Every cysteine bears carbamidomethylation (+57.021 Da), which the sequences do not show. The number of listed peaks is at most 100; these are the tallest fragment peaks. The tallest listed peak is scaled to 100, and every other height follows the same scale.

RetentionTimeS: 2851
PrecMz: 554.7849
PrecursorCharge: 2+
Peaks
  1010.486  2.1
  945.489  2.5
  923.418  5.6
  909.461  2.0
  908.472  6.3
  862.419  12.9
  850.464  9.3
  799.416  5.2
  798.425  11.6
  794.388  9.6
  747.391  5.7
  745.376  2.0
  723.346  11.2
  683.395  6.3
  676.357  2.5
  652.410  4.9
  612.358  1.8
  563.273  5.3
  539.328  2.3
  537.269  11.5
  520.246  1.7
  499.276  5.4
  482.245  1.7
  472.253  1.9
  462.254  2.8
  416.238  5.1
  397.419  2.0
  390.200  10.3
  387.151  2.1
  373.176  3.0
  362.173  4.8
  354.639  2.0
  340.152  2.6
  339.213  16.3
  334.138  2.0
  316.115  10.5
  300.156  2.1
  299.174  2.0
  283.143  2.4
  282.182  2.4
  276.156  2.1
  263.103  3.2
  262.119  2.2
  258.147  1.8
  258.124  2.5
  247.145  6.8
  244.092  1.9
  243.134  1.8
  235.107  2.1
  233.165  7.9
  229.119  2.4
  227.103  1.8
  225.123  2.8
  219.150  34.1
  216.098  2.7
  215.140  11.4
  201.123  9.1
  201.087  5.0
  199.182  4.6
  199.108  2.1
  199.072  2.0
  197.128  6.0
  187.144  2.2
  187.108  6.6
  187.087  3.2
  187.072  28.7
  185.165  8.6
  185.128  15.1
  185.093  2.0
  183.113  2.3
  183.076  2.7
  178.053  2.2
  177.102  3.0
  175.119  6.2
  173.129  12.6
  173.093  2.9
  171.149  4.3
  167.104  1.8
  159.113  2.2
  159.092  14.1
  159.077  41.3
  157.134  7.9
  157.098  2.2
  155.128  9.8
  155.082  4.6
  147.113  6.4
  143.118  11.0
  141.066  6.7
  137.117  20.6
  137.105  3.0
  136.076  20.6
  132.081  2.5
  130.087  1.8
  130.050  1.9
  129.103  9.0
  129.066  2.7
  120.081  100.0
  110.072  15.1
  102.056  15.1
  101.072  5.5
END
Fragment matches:
y1 155.128
y3 416.238
y4 563.273
y5 676.357
y6 747.391
y7 862.419
b2 247.145
b3 362.173
y1-H2O 137.117
y4-CH4SO 499.276
y5-CH4SO 612.358
y6-CH4SO 683.395
y7-CH4SO 798.425
y8-CH4SO 945.489
a2 219.150
internal DAI 300.156
internal FDA 334.138
immonium F 120.081
Peptide: VFDAIM[Oxidation]NFK[Label:13C(6)15N(2)] 80%
Neutral mass: 1107.555 Da

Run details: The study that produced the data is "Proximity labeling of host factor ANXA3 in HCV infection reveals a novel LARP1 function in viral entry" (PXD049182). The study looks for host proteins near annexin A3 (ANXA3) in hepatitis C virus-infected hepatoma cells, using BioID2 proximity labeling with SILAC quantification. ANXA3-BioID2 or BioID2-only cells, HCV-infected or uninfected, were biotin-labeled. enzyme=trypsin. MS2 spectra: HCD, acquired on Q Exactive.